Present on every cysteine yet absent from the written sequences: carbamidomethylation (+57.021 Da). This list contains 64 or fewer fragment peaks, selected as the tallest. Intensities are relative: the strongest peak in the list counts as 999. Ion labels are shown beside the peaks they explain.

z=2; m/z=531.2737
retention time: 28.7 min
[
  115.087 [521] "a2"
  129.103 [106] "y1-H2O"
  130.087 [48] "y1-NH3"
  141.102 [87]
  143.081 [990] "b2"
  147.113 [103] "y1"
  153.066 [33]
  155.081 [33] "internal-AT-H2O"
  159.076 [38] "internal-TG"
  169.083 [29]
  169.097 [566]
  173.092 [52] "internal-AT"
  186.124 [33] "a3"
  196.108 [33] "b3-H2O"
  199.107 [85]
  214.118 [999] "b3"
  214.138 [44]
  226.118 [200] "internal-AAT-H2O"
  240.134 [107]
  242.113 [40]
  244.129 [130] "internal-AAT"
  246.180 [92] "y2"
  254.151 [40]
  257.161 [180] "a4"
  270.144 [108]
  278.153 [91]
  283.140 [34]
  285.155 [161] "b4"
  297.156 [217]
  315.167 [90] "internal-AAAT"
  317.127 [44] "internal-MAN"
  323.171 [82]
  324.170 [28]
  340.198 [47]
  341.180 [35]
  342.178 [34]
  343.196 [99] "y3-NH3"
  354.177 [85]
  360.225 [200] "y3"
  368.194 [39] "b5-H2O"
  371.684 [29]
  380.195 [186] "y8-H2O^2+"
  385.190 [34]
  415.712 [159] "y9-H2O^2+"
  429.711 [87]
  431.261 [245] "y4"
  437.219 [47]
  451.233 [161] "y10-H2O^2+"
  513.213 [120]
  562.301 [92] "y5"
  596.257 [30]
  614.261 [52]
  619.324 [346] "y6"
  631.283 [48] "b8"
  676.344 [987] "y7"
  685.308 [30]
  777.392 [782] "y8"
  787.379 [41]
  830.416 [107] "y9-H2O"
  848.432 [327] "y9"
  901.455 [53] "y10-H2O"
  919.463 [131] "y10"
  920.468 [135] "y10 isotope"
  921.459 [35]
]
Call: AAAATGGMANVK (prob. 99%)
Formula: C43H76N14O15S
Explained intensity: 78%
Cleavages seen: 10 of 11
Source protein: DNA repair protein complementing XP-A cells (XPA, P23025)
Protein positions: 52-63
Protein's organism: Homo sapiens
Observed mass: 1060.533 Da

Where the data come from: The sample was taken from Homo sapiens. Precursors were fragmented using HCD.